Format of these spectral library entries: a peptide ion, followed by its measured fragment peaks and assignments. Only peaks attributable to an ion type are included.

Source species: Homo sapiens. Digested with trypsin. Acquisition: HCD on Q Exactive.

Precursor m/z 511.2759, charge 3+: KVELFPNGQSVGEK
```text
101.071 42 imm. Q
120.081 914 imm. F
129.103 323 y1-H2O
130.087 40 y1-NH3
147.113 155 y1
188.104 320 QS-CO internal
212.104 325 PN internal
216.099 234 QS internal
229.120 33 VE internal
243.134 39 EL internal
269.125 217 PNG internal
315.170 45 y3-H2O
333.178 345 y3
357.216 46 b3
390.203 71 ELF internal
432.245 156 y4
449.717 248 y9-NH3^2
458.233 418 y9^2
470.298 515 b4
501.268 142 y5-H2O
505.275 128 prec-H2O^3
519.279 485 y5
589.372 186 a5
599.354 51 b5-H2O
617.367 999 b5
630.317 44 y6-NH3
704.358 450 y7
801.371 131 y8-NH3
818.399 282 y8
898.429 215 y9-NH3
915.454 137 y9
```
Confidence: 99%